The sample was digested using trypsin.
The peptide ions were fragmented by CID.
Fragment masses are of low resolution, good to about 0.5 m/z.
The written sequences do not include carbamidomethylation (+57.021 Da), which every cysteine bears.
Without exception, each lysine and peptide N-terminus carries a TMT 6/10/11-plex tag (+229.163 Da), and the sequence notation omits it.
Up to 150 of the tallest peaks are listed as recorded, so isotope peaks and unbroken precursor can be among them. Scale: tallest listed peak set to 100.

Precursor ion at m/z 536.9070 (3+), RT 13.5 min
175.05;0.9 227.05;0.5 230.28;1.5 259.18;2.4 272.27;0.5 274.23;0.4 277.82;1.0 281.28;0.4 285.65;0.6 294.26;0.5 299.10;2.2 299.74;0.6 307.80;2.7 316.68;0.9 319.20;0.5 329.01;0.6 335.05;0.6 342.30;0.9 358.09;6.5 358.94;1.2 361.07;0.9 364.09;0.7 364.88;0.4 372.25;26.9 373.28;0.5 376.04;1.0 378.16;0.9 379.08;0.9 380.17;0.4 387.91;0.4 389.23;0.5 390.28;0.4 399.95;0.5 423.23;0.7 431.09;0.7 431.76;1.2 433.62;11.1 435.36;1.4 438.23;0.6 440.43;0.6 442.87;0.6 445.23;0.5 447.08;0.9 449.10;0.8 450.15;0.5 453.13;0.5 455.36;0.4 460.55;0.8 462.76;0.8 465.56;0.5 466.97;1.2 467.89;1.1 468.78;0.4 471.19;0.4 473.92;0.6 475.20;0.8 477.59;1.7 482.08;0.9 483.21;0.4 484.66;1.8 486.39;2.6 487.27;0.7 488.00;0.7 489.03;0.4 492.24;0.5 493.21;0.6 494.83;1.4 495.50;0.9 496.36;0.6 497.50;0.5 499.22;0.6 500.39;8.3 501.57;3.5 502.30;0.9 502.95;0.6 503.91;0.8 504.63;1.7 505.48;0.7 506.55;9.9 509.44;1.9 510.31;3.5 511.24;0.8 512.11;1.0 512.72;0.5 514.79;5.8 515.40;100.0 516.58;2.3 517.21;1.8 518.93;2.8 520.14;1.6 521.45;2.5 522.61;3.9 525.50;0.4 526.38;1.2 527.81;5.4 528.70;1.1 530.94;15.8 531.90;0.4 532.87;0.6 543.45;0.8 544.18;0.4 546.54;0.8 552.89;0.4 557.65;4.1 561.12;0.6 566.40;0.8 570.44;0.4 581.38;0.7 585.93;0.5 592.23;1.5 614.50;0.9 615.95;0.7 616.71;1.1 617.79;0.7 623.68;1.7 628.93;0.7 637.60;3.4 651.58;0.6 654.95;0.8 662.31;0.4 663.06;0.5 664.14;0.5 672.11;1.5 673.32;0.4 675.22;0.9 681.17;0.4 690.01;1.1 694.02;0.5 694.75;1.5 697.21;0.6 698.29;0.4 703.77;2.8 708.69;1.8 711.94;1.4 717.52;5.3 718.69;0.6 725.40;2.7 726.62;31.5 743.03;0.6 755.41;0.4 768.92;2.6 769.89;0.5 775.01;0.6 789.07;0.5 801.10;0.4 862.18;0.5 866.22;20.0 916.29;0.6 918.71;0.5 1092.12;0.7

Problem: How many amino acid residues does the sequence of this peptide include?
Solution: Peptide length = 11 residues.

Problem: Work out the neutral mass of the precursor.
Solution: Taking the proton mass 1.00728 off the m/z and then multiplying by 3 gives 1607.699 Da.

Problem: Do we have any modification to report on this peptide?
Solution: The answer is no.

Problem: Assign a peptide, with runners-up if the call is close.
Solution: MRPEPGGCCCR (confident, 99%)

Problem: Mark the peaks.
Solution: b4²⁺ at 372.25, y7 at 866.22, prec-H2O³⁺ at 530.94, y7²⁺ at 433.62, b2-NH3 at 500.39, b8²⁺ at 557.65, b2-NH3 13C at 501.57, b4-H2O at 725.40, b3²⁺ at 307.80, b2²⁺ at 259.18

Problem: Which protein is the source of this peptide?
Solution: Serine palmitoyltransferase 2 (Sptlc2, P97363), residues 1 to 11.